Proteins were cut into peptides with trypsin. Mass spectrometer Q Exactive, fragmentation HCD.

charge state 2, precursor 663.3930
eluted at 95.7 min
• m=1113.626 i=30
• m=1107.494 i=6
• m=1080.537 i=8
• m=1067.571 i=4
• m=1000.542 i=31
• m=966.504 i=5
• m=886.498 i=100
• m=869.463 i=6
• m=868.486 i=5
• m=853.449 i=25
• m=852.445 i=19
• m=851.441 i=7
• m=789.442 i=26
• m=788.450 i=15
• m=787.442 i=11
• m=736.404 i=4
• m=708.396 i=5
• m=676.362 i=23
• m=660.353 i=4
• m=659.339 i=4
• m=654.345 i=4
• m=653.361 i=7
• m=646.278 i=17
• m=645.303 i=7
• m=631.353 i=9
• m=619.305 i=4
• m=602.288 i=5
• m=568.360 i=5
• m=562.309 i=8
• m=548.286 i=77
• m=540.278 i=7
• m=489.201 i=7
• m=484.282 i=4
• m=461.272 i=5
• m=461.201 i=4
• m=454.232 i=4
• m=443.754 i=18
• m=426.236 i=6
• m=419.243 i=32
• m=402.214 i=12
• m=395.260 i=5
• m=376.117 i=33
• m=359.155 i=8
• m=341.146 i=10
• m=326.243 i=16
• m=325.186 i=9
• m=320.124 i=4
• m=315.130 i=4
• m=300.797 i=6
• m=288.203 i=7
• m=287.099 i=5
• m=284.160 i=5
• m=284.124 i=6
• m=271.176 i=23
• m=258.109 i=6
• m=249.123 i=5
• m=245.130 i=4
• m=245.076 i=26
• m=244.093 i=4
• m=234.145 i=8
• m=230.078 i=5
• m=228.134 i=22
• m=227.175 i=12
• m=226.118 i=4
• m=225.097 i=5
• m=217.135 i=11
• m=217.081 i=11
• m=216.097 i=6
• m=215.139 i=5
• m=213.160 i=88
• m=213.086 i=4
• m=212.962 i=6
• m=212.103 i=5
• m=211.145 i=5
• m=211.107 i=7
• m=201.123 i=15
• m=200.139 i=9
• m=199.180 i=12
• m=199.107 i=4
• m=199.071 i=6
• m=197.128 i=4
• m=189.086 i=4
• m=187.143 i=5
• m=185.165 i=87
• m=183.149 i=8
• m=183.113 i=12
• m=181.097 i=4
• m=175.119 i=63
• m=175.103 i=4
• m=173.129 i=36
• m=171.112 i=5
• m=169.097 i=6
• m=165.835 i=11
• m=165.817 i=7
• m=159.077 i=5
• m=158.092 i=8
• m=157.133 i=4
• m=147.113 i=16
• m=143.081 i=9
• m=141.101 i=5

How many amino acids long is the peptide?
Length: 12 residues.

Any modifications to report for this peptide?
No modifications to list.

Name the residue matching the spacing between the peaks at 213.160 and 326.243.
The distance between the peaks is 113.083, which fits the residue mass of leucine or isoleucine (L/I), 113.084.

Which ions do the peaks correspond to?
147.11 y1, 234.15 y2, 461.27 y4, 676.36 y6, 789.44 y7, 886.50 y8, 443.75 y8^2+, 1000.54 y9, 1113.63 y10, 213.16 b2, 326.24 b3, 659.34 y6-17, 868.49 y8-18, 185.17 a2, 325.19 internal LNP, 426.24 internal PINT, 540.28 internal PINTN, 653.36 internal PINTNL

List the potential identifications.
- VILNPINTNLSK	confident